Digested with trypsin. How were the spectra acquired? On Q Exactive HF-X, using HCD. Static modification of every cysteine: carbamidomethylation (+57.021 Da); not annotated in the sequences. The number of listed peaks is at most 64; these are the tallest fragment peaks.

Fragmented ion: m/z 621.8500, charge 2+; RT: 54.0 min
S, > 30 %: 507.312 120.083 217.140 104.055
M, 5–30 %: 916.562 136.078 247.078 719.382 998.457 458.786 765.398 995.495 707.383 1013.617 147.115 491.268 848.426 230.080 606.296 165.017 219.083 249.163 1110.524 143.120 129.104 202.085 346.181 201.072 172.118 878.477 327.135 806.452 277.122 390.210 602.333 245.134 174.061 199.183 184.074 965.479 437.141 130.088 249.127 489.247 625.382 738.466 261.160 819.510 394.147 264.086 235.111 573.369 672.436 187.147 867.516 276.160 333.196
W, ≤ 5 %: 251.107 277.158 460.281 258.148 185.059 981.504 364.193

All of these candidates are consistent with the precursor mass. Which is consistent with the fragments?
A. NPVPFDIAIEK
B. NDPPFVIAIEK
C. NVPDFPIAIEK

NDPPFVIAIEK (B). b and y ions that find a matching peak: 4 for A, 12 for B and 4 for C.

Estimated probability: 99%
Identified fragments: 120.083 is imm F, 129.104 is y1-H2O, 130.088 is y1-NH3, 147.115 is y1, 202.085 is a2, 230.080 is b2, 258.148 is y2-H2O, 276.160 is y2, 327.135 is b3, 458.786 is y8++, 460.281 is y4, 507.312 is y9++, 573.369 is y5, 625.382 is int(PPFVIA), 672.436 is y6, 765.398 is b7-H2O, 819.510 is y7, 916.562 is y8, 1013.617 is y9
Probably co-isolated: MDFEIDTGWK/2 at m/z 621.29, with 247.078 is b2, 333.196 is y2, 394.147 is b3, 491.268 is y4, 606.296 is y5, 719.382 is y6, 848.426 is y7, 995.495 is y8, 1110.524 is y9